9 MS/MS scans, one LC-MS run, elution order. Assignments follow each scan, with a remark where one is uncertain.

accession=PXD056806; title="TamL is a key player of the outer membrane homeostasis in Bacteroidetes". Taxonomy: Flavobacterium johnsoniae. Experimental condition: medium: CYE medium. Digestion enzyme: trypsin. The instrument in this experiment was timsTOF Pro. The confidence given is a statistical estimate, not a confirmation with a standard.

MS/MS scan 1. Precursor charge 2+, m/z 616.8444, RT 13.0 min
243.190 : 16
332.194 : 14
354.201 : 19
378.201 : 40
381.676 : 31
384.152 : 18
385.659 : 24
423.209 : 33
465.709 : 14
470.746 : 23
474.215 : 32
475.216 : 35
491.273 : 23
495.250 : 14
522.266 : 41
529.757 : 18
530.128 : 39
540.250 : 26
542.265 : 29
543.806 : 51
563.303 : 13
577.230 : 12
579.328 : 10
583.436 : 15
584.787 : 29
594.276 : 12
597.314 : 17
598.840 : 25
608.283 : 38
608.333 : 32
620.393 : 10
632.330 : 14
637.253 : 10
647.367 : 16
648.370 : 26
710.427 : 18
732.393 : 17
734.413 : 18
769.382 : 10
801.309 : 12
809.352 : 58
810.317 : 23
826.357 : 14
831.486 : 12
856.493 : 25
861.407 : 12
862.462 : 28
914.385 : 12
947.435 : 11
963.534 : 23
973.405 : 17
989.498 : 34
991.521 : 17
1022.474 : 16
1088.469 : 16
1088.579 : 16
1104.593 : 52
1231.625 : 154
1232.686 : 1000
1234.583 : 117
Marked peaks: 378.201 is y(4) | 491.273 is y(5) | 647.367 is y(7) | 734.413 is y(8) | 862.462 is y(9) | 991.521 is y(10) | 1104.593 is y(11) | 354.201 is b(3)-NH3 | 608.333 is precursor-NH3++ | 1232.686 is precursor
Peptide: KLEQSGVISGSK, probability 90%

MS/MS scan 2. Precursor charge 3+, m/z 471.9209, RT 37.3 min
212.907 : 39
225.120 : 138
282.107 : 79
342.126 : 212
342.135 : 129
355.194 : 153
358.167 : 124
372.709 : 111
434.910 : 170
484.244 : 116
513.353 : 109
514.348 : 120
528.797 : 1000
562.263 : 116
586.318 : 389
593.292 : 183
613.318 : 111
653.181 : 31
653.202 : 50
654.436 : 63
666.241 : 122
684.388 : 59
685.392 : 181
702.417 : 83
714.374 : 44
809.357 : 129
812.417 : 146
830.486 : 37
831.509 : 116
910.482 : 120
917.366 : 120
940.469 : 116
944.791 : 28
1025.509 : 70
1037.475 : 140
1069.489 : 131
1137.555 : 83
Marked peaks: 830.486 is y(7) | 528.797 is y(9)++ | 586.318 is y(10)++ | 358.167 is b(3) | 940.469 is b(8) | 1069.489 is b(9) | 684.388 is y(6)-H2O | 225.120 is b(2)-H2O | 484.244 is int(PEKE)
Peptide: IEDPEKEVEVVK, probability 85%; alternatively anything else, probability 15%

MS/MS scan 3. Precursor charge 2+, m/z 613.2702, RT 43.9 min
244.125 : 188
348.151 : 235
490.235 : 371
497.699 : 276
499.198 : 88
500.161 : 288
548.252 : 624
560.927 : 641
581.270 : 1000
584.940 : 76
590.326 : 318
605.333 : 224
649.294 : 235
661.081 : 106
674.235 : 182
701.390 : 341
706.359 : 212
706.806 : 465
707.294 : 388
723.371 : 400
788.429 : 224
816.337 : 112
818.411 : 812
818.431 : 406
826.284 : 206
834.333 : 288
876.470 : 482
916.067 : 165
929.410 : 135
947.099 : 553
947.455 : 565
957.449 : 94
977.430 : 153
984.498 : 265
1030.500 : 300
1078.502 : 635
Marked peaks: 590.326 is y(5) | 818.411 is y(7) | 947.455 is y(8) | 1078.502 is y(9) | 581.270 is precursor-CH4SO++
Peptide: M[+15.9949]MENNWLGSK, probability 85%; alternatively anything else, probability 15%

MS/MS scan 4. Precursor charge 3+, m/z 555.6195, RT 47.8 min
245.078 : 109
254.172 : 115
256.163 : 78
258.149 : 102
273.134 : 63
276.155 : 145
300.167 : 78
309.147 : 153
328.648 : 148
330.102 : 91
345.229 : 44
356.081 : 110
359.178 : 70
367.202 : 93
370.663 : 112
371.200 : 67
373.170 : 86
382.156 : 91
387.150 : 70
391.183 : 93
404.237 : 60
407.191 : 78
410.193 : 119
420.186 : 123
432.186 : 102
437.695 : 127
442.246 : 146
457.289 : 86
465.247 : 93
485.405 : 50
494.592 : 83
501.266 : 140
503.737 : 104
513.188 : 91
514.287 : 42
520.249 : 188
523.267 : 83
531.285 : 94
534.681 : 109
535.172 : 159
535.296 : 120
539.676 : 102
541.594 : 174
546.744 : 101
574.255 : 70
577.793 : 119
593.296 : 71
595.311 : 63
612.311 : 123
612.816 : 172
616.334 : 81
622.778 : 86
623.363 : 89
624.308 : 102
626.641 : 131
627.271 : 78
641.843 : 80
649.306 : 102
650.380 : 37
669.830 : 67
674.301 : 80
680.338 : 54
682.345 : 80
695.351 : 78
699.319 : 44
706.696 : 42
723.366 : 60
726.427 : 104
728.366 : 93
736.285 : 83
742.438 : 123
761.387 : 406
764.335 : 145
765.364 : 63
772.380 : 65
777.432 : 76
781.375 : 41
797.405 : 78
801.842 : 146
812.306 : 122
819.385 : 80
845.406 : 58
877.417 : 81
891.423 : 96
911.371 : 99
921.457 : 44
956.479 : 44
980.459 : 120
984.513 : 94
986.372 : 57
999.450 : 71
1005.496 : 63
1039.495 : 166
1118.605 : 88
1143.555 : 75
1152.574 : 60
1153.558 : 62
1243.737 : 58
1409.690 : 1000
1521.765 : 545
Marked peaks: 276.155 is y(2) | 391.183 is y(3) | 682.345 is y(5) | 845.406 is y(6) | 1039.495 is y(8) | 520.249 is y(8)++ | 1152.574 is y(9) | 612.311 is y(10)++ | 1409.690 is y(11) | 797.405 is y(13)++ | 256.163 is b(3) | 442.246 is b(4) | 695.351 is b(12)++ | 258.149 is y(2)-H2O | 373.170 is y(3)-H2O | 501.266 is y(4)-H2O | 407.191 is int(YKD) | 612.816 is y(10)++ isotope
Peptide: AALWAIHGYYKDEK, probability 99%

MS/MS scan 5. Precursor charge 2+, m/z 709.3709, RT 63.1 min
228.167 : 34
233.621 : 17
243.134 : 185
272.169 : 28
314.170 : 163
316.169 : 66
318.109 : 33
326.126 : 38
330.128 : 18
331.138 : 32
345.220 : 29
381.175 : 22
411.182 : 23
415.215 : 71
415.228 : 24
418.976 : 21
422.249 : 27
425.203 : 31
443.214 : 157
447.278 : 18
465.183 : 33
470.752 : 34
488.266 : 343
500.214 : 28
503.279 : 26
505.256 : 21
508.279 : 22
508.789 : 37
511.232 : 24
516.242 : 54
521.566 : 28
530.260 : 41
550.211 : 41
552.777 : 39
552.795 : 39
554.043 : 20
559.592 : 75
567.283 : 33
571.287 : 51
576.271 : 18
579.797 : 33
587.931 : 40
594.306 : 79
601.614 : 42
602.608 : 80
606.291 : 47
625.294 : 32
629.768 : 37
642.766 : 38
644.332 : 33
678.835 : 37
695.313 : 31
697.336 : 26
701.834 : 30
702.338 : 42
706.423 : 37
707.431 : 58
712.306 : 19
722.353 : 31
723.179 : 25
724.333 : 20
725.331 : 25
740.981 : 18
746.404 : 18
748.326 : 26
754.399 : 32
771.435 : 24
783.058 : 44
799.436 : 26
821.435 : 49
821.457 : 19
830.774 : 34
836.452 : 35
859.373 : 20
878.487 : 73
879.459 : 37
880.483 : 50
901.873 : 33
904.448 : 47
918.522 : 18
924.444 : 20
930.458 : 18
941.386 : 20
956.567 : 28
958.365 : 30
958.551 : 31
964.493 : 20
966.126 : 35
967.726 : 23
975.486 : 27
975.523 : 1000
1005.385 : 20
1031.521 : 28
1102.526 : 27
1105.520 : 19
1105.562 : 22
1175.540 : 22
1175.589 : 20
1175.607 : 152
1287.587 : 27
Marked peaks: 975.523 is y(9) | 488.266 is y(9)++ | 552.795 is y(10)++ | 1175.607 is y(11) | 243.134 is b(2) | 314.170 is b(3) | 443.214 is b(4) | 316.169 is y(6)-H2O++ | 579.797 is y(11)-NH3++ | 425.203 is b(4)-H2O | 415.215 is a(4) | 330.128 is int(EAE)
Peptide: IEAENVLATQMAK, probability 75%; alternatively anything else, probability 25%

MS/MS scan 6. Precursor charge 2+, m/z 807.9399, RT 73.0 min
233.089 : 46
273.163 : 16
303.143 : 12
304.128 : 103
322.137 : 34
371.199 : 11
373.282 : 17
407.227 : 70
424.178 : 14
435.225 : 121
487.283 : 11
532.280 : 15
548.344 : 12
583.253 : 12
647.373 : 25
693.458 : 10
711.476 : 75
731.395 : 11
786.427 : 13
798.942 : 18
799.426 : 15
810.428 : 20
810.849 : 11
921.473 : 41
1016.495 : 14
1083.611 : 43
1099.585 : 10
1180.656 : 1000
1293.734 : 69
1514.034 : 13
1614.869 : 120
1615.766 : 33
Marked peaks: 373.282 is y(3) | 711.476 is y(6) | 1083.611 is y(10) | 1180.656 is y(11) | 1293.734 is y(12) | 647.373 is y(12)++ | 322.137 is b(3) | 435.225 is b(4) | 532.280 is b(5) | 233.089 is b(2)-H2O | 304.128 is b(3)-H2O | 407.227 is a(4) | 798.942 is precursor-H2O++ | 799.426 is precursor-NH3++ | 1614.869 is precursor
Peptide: YSALPGGEEPLQILK, probability 90%

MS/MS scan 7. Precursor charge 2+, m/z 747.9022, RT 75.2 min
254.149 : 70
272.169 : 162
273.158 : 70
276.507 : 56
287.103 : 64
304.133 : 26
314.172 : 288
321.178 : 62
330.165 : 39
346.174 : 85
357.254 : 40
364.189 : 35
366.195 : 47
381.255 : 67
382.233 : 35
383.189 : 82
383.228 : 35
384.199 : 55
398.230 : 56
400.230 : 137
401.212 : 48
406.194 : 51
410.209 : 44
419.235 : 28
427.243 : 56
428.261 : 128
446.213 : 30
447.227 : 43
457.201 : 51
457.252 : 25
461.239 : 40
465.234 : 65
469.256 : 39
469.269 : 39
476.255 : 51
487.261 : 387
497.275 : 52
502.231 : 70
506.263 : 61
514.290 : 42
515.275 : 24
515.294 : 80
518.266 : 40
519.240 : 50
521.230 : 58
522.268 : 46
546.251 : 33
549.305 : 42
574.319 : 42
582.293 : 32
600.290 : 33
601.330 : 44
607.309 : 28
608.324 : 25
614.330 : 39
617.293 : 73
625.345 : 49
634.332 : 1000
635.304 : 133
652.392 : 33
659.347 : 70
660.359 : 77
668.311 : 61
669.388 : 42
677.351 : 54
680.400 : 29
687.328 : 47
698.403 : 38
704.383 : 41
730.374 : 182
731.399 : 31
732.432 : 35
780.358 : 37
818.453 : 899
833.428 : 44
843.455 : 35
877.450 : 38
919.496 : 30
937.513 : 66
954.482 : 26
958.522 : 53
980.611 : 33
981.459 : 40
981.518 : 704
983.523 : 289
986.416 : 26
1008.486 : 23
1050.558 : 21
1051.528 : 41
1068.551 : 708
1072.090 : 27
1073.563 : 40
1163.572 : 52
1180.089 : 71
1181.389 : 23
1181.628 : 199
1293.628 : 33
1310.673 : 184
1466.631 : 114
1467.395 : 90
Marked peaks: 272.169 is y(2) | 400.230 is y(3) | 487.261 is y(4) | 634.332 is y(5) | 818.453 is y(7) | 981.518 is y(8) | 1068.551 is y(9) | 1181.628 is y(10) | 1310.673 is y(11) | 314.172 is b(3) | 514.290 is b(5) | 677.351 is b(6) | 469.256 is y(4)-H2O | 401.212 is y(7)-NH3++ | 1051.528 is y(9)-NH3 | 659.347 is b(6)-H2O | 730.374 is b(7)-H2O | 843.455 is b(8)-H2O | 330.165 is int(ELS) | 346.174 is int(LSY-H2O) | 364.189 is int(LSY)
Peptide: ALELSYALFSQPR, probability 99%

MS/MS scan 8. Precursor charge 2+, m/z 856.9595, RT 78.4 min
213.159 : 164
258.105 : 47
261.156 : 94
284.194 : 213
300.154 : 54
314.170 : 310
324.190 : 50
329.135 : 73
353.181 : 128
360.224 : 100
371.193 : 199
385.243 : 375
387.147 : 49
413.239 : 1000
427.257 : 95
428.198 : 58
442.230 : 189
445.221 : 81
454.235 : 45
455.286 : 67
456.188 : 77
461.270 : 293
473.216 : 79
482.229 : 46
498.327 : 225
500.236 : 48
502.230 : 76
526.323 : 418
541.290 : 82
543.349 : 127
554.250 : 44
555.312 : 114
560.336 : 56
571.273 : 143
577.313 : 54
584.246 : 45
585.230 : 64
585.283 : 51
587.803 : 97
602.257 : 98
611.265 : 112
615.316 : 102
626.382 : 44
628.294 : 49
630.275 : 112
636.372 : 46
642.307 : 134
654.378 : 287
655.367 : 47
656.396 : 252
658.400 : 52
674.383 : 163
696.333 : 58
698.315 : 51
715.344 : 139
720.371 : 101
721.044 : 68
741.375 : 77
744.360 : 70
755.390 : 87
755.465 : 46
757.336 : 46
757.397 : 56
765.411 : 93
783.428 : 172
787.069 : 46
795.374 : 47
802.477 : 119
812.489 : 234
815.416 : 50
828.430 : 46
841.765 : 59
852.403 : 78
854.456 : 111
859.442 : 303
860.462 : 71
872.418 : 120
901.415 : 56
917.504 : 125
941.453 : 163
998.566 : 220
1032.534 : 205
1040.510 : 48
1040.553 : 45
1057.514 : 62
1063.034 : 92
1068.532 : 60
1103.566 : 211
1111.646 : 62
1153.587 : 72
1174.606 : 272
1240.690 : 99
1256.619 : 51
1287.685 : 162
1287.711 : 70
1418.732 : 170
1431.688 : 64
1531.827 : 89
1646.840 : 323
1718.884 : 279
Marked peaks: 656.396 is y(6) | 755.465 is y(7) | 812.489 is y(8) | 998.566 is y(9) | 1111.646 is y(10) | 1240.690 is y(11) | 473.216 is b(5) | 602.257 is b(6) | 715.344 is b(7) | 901.415 is b(8) | 1057.514 is b(10) | 456.188 is b(5)-NH3 | 584.246 is b(6)-H2O | 585.230 is b(6)-NH3 | 698.315 is b(7)-NH3 | 445.221 is a(5)
Peptide: MGNGIEIWGVPEVLAK, probability 90%
Apparently also in the isolation window: VIAELQEAADLMLAADDKNVTVNK [z=3] - 213.159 is b(2) | 261.156 is y(2) | 284.194 is b(3) | 360.224 is y(3) | 413.239 is b(4) | 461.270 is y(4) | 526.323 is b(5) | 560.336 is y(5) | 654.378 is b(6) | 674.383 is y(6) | 783.428 is b(7) | 802.477 is y(7) | 854.456 is b(8) | 917.504 is y(8) | 1032.534 is y(9) | 1103.566 is y(10) | 1174.606 is y(11) | 1287.685 is y(12) | 1418.732 is y(13) | 1646.840 is y(15)

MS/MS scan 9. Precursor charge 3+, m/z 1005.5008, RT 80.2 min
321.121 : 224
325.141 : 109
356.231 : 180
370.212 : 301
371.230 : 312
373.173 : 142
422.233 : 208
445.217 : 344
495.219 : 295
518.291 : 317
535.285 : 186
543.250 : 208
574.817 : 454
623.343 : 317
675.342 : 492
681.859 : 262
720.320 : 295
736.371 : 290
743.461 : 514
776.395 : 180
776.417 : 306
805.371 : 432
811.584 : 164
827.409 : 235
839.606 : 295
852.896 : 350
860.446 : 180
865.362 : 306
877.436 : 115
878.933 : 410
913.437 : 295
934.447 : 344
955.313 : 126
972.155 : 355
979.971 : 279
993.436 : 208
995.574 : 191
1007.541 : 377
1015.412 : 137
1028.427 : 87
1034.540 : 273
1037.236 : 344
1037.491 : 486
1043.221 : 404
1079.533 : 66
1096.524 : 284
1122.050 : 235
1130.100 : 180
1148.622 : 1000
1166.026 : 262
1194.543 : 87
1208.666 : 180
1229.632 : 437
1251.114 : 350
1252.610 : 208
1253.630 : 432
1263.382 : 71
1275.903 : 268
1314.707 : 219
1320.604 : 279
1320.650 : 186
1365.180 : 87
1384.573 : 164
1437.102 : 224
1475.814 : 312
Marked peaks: 518.291 is y(4) | 1148.622 is y(10) | 574.817 is y(10)++ | 681.859 is y(12)++ | 1475.814 is y(13) | 370.212 is b(4) | 675.342 is b(7) | 776.395 is b(8) | 877.436 is b(9) | 371.230 is y(3)-H2O | 1034.540 is y(9)-NH3
Peptide: AAVQAAYTTM[+15.9949]WNSQIDVPLYIGSEEIK, probability 90%